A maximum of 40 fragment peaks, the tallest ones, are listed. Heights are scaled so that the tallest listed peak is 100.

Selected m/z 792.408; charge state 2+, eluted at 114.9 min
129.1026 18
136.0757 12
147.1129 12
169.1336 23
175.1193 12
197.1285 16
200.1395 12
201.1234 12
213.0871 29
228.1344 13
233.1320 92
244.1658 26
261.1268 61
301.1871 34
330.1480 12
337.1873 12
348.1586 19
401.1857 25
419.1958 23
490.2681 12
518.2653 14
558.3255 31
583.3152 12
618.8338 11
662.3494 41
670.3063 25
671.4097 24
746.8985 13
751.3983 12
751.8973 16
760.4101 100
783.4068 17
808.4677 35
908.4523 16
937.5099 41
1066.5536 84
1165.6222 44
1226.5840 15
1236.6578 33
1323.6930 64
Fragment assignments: 147.1129: y1; 244.1658: y2; 301.1871: y3; 558.3255: y6; 671.4097: y7; 808.4677: y8; 937.5099: y9; 1066.5536: y10; 1165.6222: y11; 583.3152: y11++; 1236.6578: y12; 618.8338: y12++; 1323.6930: y13; 662.3494: y13++; 261.1268: b2; 348.1586: b3; 419.1958: b4; 518.2653: b5; 129.1026: y1-H2O; 197.1285: b2-CH4SO; 330.1480: b3-H2O; 401.1857: b4-H2O; 233.1320: a2; 490.2681: a5; 760.4101: precursor-CH4SO++; 783.4068: precursor-H2O++; 201.1234: internal LS
Interpretation: M(ox)LSAVEEHLGSLGPK (near certain, 99%)
Chemical formula: C68H114N18O23S | Calculated mass: 1582.8025 Da | Bond coverage: 11 of 14 | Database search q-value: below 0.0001 | Protein: Uncharacterized protein CG7065 (CG7065, Q7YZA2) | Protein positions: 605-619 | Taxon: Drosophila melanogaster | Observed mass: 1582.801 Da | Order taken from the database: M1-L2, G10-L12

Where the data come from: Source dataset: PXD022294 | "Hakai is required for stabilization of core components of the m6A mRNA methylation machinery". This sample is of Drosophila melanogaster origin. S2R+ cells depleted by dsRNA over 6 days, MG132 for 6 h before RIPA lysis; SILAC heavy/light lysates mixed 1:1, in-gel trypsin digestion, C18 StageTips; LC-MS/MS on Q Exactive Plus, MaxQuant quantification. The sample: strain: S2R+; material: cells; genotype: control knockdown (lacZ dsRNA). The proteins were cleaved with trypsin. The instrument was Q Exactive Plus, and the fragmentation method was HCD.